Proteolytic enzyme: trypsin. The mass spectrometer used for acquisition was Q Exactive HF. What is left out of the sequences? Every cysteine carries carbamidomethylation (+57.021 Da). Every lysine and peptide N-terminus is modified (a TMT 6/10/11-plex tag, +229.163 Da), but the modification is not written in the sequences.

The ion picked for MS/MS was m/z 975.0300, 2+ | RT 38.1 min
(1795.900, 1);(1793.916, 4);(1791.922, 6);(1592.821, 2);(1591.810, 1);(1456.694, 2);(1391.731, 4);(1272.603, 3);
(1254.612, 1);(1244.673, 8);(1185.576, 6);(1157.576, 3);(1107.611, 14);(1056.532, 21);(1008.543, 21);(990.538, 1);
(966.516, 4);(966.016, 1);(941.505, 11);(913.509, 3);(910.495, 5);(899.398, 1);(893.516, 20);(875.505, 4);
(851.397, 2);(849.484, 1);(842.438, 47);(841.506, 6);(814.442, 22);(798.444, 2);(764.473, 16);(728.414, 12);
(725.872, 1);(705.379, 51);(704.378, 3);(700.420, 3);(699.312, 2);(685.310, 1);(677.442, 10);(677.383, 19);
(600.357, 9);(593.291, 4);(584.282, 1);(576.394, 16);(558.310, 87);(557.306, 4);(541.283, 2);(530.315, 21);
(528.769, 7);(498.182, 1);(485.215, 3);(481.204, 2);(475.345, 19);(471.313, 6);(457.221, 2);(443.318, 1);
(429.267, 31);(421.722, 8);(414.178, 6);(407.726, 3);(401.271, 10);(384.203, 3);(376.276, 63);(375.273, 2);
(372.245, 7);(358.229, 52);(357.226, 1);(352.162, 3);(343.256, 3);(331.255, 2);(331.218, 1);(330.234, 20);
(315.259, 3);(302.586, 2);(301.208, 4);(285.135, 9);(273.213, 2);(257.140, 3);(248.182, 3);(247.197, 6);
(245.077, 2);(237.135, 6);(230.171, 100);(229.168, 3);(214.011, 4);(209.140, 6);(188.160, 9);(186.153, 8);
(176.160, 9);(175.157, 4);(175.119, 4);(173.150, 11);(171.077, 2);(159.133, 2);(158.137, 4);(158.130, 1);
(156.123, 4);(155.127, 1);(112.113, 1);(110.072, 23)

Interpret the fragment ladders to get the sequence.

For precursor m/z 975.0300 and charge 2+: neutral mass 1948.045 Da.

y ladder (C-terminus first), start = water + proton (19.018):
y1 376.276: +357.258 = K(+229.16)
y2 475.345: +99.069 = V
y3 576.394: +101.049 = T
y4 677.442: +101.048 = T
y5 764.473: +87.031 = S
y6 893.516: +129.043 = E
y7 1008.543: +115.027 = D
y8 1107.611: +99.068 = V
y9 1244.673: +137.062 = H
y10 1391.731: +147.058 = F
y12 1591.810: +200.079 = a gap that may be A + E (this step gives no order)
End of the y ladder to MH+: 357.24 = Q with the terminal +229.16

b series, read from the N-terminus, starting from a proton (1.007):
b1 358.229: +357.222 = Q with the terminal +229.16
b2 429.267: +71.038 = A
b3 558.310: +129.043 = E
b4 705.379: +147.069 = F
b5 842.438: +137.059 = H
b6 941.505: +99.067 = V
b7 1056.532: +115.027 = D
b8 1185.576: +129.044 = E
b9 1272.603: +87.027 = S

QAEFHVDESTTVK, calculated mass 1948.031 Da, is the peptide that was matched.

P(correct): 99%
Assigned peaks: H immonium = 110.072 | internal HV-CO = 209.140 | whole tag = 230.171 | internal HV = 237.135 | internal DE = 245.077 | internal FH-CO = 257.140 | internal FH = 285.135 | a1 = 330.234 | internal HVD = 352.162 | b1 = 358.229 | y1 = 376.276 | internal FHV = 384.203 | a2 = 401.271 | internal EFH = 414.178 | b2 = 429.267 | y2 = 475.345 | internal HVDE = 481.204 | internal AEFH = 485.215 | b7++ = 528.769 | a3 = 530.315 | b3-NH3 = 541.283 | b3 = 558.310 | y3 = 576.394 | b8-H2O++ = 584.282 | b8++ = 593.291 | a4 = 677.383 | y4 = 677.442 | b4 = 705.379 | y5 = 764.473 | a5 = 814.442 | b5 = 842.438 | y6-H2O = 875.505 | y6 = 893.516 | a6 = 913.509 | b6 = 941.505 | precursor-H2O++ = 966.016 | precursor-NH3++ = 966.516 | y7-H2O = 990.538 | y7 = 1008.543 | b7 = 1056.532 | y8 = 1107.611 | a8 = 1157.576 | b8 = 1185.576 | y9 = 1244.673 | b9 = 1272.603 | y10 = 1391.731 | b11-H2O = 1456.694 | y12 = 1591.810 | y12 isotope = 1592.821